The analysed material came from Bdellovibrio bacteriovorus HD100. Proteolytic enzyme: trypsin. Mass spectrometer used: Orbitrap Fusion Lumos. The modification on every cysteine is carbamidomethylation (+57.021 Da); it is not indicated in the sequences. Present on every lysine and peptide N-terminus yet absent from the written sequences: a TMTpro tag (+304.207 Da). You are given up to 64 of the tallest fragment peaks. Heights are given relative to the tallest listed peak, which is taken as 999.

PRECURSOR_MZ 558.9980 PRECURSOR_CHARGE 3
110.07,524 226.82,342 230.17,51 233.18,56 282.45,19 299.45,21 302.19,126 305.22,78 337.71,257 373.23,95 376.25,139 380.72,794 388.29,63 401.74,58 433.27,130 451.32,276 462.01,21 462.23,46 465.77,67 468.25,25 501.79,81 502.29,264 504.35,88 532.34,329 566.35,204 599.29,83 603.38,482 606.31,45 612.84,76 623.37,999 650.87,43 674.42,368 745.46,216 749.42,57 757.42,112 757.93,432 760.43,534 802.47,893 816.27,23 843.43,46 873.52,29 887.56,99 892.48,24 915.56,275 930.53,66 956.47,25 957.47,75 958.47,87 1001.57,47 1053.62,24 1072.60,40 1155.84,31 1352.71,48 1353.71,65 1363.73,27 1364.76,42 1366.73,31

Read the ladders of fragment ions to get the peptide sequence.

Precursor at m/z 558.9980 and 3+, hence neutral mass 1673.972 Da.

y series | from C-terminus | start H2O + H+ (19.018):
y1 451.32: +432.30 = K(+304.21)
y2 566.35: +115.03 = D
y3 623.37: +57.02 = G
y4 760.43: +137.06 = H
y5 873.52: +113.09 = L/I
y6 930.53: +57.01 = G
y7 1001.57: +71.04 = A
y8 1072.60: +71.03 = A
From the final y ion to the full peptide (MH+): 602.38 = an unread stretch

The b series is read from the N-terminus and starts from a proton (1.007):
b1 376.25: +375.24 = A with the terminal +304.21
b2 433.27: +57.02 = G
b3 532.34: +99.07 = V
b4 603.38: +71.04 = A
b5 674.42: +71.04 = A
b6 745.46: +71.04 = A
b7 802.47: +57.01 = G
b8 915.56: +113.09 = L/I

The matched peptide reads AGVAAAGIHGDK and has a calculated mass of 1673.971 Da. Telling L from I takes more than these masses.

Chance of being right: 99%
Fragment matches: 110.07 Imm-H; 305.22 whole tag; 376.25 b1; 380.72 y4(2+); 433.27 b2; 451.32 y1; 465.77 y6(2+); 504.35 a3; 532.34 b3; 566.35 y2; 603.38 b4; 612.84 b11(2+); 623.37 y3; 674.42 b5; 745.46 b6; 760.43 y4; 802.47 b7; 873.52 y5; 887.56 a8; 915.56 b8; 930.53 y6; 1001.57 y7; 1072.60 y8